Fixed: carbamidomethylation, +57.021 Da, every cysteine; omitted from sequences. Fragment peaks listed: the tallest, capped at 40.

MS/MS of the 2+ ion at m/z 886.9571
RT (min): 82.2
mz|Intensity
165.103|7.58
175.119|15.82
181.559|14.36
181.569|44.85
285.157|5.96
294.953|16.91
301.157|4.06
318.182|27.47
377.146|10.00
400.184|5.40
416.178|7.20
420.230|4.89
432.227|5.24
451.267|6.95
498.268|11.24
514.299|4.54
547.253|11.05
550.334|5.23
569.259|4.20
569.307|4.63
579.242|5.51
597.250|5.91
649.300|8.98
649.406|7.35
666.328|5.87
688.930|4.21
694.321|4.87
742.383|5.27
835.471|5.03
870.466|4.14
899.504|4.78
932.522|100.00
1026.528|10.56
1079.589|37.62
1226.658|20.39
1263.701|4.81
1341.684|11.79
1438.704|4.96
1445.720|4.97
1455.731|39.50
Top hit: FK(+42.01)NDFFPGEVVYLR [0.98]
Modified residues: acetylation on K2
Chemical formula: C86H121N19O22
Monoisotopic mass: 1771.8934 Da
Error: +3.5 ppm
Matched intensity: 65%
Bonds covered: 10 of 13
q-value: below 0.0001
Taxon: Saccharomyces cerevisiae
Observed mass: 1771.900 Da
Interpreted peaks: 175.119 [y1], 451.267 [y3], 550.334 [y4], 649.406 [y5], 835.471 [y7], 932.522 [y8], 1079.589 [y9], 1226.658 [y10], 1341.684 [y11], 1455.731 [y12], 318.182 [b2], 432.227 [b3], 547.253 [b4], 694.321 [b5], 1438.704 [y12-NH3], 301.157 [b2-NH3], 666.328 [a5], 285.157 [internal K(+42.01)N], 377.146 [internal NDF], 400.184 [internal K(+42.01)ND]

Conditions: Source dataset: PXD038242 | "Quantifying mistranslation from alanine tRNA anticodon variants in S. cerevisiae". Taxonomy: Saccharomyces cerevisiae. The sample: material: cells; medium: medium lacking leucine and uracil. Digestion was done with trypsin. Instrument: Orbitrap Eclipse, HCD.